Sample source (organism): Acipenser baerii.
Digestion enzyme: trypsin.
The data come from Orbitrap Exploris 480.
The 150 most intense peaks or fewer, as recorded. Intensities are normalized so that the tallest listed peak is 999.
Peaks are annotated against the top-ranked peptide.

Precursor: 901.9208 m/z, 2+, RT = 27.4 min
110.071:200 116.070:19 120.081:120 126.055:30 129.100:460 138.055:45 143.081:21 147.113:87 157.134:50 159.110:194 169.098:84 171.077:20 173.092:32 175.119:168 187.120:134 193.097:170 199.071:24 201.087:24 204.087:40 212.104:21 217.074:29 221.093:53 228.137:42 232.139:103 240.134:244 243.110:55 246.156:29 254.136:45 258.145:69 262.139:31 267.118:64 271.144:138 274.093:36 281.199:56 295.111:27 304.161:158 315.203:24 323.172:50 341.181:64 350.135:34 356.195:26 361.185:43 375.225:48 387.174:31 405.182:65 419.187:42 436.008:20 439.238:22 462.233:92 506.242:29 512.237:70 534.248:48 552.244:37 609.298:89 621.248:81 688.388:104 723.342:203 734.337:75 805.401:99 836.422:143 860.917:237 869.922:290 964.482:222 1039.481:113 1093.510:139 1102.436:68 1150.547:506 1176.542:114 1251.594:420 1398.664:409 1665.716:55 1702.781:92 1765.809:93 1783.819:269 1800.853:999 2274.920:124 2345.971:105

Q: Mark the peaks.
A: {"175.119": "y1 +R", "232.139": "y2 +G", "361.185": "y3 +E", "462.233": "y4 +T", "609.298": "y5 +F", "723.342": "y6 +N", "836.422": "y7 +I", "964.482": "y8 +Q", "1093.510": "y9 +E", "1150.547": "y10 +G", "1251.594": "y11 +T", "1398.664": "y12 +F", "258.145": "b2 +EK", "405.182": "b3 +M(+15.99)", "552.244": "b4 +F", "240.134": "b2-H2O", "341.181": "b3-CH4SO", "387.174": "b3-H2O", "1176.542": "b10-H2O", "869.922": "p-CH4SO(2+)", "356.195": "QIN internal", "120.081": "imm F"}

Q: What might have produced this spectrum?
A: EKM(+15.99)FTGEQINFTEGR (firm, 99%)

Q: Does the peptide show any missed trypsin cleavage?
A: missed=1; after K2.

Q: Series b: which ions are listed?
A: b2, b3 and b4.

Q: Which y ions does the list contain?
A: y1, y2, y3, y4, y5, y6, y7, y8, y9, y10, y11 and y12.